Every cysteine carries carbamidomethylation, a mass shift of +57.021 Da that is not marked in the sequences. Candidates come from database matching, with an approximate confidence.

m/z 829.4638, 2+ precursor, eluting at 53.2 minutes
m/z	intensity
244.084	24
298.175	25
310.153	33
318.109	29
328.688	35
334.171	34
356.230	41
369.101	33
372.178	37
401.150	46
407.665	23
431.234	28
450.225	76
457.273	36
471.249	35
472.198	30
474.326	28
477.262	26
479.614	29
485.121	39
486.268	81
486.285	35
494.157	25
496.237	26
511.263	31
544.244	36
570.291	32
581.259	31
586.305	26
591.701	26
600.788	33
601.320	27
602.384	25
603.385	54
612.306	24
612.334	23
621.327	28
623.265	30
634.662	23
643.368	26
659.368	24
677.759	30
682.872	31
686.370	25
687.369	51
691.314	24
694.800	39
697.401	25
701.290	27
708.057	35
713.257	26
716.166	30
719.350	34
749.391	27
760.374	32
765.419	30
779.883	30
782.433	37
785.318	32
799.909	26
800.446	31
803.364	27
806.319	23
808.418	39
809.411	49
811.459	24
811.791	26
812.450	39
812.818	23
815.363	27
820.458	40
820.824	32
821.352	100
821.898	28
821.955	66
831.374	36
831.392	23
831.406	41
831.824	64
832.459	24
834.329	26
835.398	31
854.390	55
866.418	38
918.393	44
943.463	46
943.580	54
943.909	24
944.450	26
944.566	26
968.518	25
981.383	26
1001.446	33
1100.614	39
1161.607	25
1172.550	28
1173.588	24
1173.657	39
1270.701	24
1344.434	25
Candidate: KNEITELDITGLALK 0.90
Error: -10.1 ppm
Bonds covered: 7 of 14
Annotation: 372.178 is b3; 570.291 is b10-H2O 2+; 586.305 is b5; 602.384 is y6; 765.419 is y14 2+; 820.458 is prec-H2O 2+; 943.463 is b8; 943.580 is y9; 1173.657 is y11

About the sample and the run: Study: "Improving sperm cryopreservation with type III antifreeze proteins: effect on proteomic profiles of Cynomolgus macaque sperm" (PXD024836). Sample details: organism: Macaca fascicularis; material: sperm. The proteins were cleaved with trypsin. What were the spectra measured on? timsTOF Pro.